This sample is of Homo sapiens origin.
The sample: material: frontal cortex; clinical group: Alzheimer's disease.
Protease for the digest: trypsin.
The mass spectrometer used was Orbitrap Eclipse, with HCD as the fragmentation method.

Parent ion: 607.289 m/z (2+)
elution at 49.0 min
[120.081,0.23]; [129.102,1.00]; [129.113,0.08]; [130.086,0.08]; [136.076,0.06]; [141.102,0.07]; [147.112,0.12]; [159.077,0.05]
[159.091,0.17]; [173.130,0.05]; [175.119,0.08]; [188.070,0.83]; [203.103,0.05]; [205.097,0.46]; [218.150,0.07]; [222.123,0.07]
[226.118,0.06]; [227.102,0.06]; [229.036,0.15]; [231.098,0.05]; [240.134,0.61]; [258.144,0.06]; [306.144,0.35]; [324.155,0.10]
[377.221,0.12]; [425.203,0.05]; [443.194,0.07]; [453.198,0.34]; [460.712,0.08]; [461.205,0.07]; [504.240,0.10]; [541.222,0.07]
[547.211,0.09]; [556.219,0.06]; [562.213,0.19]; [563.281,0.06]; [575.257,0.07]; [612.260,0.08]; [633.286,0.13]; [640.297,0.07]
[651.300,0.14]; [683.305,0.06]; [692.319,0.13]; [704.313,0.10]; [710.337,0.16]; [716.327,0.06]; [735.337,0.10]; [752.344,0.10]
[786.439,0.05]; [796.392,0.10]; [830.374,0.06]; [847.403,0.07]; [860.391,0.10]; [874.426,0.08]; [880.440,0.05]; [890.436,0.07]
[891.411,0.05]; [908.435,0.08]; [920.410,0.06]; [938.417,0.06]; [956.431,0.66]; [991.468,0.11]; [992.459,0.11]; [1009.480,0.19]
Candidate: EKPPEEPTTW
P(correct): 0.99
Alternative assignments: -
Modified residues: none
Theoretical neutral mass: 1212.5663 Da
Explained intensity: 44%
Cleavages seen: 5 of 9
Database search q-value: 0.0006
Protein's organism: Homo sapiens
Residues the ladder does not order: E1-K2, P3-E5, P7-T8
Ion assignments:
m/z 159.091: W immonium
m/z 205.097: y1
m/z 240.134: b2-H2O
m/z 258.144: b2
m/z 306.144: y2
m/z 324.155: PPE internal
m/z 453.198: PPEE internal
m/z 504.240: y4
m/z 563.281: b5-H2O
m/z 633.286: y5
m/z 651.300: PPEEPT internal
m/z 692.319: b6-H2O
m/z 710.337: b6
m/z 880.440: a8
m/z 891.411: b8-NH3
m/z 908.435: b8
m/z 938.417: y8-H2O
m/z 956.431: y8
m/z 991.468: b9-H2O
m/z 992.459: b9-NH3
m/z 1009.480: b9